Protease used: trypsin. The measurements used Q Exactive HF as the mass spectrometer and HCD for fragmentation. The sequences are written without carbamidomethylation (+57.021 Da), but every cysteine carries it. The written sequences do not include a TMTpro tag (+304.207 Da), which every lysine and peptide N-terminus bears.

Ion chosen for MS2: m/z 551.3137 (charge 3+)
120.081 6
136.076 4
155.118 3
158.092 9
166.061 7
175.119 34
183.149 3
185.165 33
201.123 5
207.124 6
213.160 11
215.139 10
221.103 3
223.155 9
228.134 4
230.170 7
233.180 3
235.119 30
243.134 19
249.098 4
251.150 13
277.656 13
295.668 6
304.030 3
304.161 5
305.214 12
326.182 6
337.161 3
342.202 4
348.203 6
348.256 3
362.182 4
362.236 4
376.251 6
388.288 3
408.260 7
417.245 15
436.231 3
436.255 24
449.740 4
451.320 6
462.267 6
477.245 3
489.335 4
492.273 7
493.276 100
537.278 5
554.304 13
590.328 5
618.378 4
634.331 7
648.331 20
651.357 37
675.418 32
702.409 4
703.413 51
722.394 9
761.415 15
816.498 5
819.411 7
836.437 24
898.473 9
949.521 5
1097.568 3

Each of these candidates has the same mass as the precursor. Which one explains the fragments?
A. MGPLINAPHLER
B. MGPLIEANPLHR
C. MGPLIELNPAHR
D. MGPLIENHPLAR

A, MGPLINAPHLER.

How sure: 99%
Explained peaks:
| m/z | ion |
|---|---|
| 158.092 | y_1-NH3 |
| 175.119 | y_1 |
| 207.124 | internal PH-CO |
| 215.139 | internal LE-CO |
| 223.155 | internal HL-CO |
| 228.134 | internal IN |
| 235.119 | internal PH |
| 243.134 | internal LE |
| 251.150 | internal HL |
| 277.656 | y_4++ |
| 304.161 | y_2 |
| 305.214 | cleaved tag |
| 326.182 | y_5++ |
| 348.203 | internal PHL |
| 408.260 | a_1 |
| 417.245 | y_3 |
| 436.255 | b_1 |
| 477.245 | internal PHLE |
| 493.276 | b_2 |
| 537.278 | y_4-NH3 |
| 554.304 | y_4 |
| 590.328 | b_3 |
| 634.331 | y_5-NH3 |
| 651.357 | y_5 |
| 675.418 | a_4 |
| 703.413 | b_4 |
| 722.394 | y_6 |
| 816.498 | b_5 |
| 819.411 | y_7-NH3 |
| 836.437 | y_7 |
| 949.521 | y_8 |